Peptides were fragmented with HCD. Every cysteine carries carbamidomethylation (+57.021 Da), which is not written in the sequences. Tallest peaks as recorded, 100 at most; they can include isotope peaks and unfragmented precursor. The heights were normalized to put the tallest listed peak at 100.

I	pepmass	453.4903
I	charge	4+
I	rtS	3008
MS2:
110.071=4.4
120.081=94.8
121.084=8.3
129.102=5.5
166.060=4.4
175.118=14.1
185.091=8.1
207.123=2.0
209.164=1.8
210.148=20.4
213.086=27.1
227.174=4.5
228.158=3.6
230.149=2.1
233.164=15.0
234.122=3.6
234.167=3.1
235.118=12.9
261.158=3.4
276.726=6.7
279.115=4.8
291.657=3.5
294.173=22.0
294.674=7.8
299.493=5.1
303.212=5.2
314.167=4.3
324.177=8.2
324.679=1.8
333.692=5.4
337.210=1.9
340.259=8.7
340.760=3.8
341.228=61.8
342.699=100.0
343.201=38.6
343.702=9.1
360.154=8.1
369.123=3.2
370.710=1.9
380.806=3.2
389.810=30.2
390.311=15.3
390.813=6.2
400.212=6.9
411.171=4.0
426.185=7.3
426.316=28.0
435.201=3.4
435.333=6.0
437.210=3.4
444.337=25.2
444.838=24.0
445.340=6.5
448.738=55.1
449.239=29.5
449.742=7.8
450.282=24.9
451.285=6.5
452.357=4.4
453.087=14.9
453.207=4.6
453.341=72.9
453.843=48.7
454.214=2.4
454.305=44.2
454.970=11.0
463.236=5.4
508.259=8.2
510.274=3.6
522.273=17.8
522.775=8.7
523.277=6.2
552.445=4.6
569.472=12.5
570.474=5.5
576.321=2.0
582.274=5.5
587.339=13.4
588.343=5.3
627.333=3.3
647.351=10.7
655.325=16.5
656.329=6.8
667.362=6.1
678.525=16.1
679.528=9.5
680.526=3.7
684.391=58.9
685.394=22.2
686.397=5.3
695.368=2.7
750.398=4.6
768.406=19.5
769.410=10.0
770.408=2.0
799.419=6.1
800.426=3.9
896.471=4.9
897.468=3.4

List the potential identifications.
TKMFFLFPDPHFKR
How sure: 0.99

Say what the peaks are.
342.699: y5++, 120.081: Imm-F, 684.391: y5+, 448.738: y7++, 343.201: y5++ iso1, 449.239: y7++ iso1, 213.086: int. PD, 450.282: y3+, 685.394: y5+ iso1, 294.173: y4++, 768.406: b6+, 522.273: y8++, 655.325: b5+, 233.164: int. FL-CO, 175.118: y1+, 587.339: y4+, 235.118: int. PH, 769.410: b6+ iso1, 343.702: y5++ iso2, 522.775: y8++ iso1, 121.084: Imm-F iso1, 508.259: b4+, 360.154: int. FPD, 185.091: int. PD-CO, 294.674: y4++ iso1, 449.742: y7++ iso2, 426.185: int. MFF, 400.212: y6++, 656.329: b5+ iso1, 451.285: y3+ iso1, 523.277: y8++ iso2, 799.419: y6+, 667.362: y5-NH3+, 588.343: y4+ iso1, 686.397: y5+ iso2, 303.212: y2+, 299.493: y7+++, 896.471: y7+, 279.115: int. MF, 750.398: b6-H2O+, 110.071: Imm-H, 800.426: y6+ iso1, 897.468: y7+ iso1, 261.158: int. FL, 627.333: a5+, 234.167: int. FL-CO iso1, 230.149: b2+, 770.408: b6+ iso2, 207.123: int. PH-CO

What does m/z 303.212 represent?
What appears at m/z 303.212 is y2+, namely the last 2 residues (KR), charge 1+.

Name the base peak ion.
Peak at m/z 342.699, assigned y5++: the last 5 residues (PHFKR), charge 2+.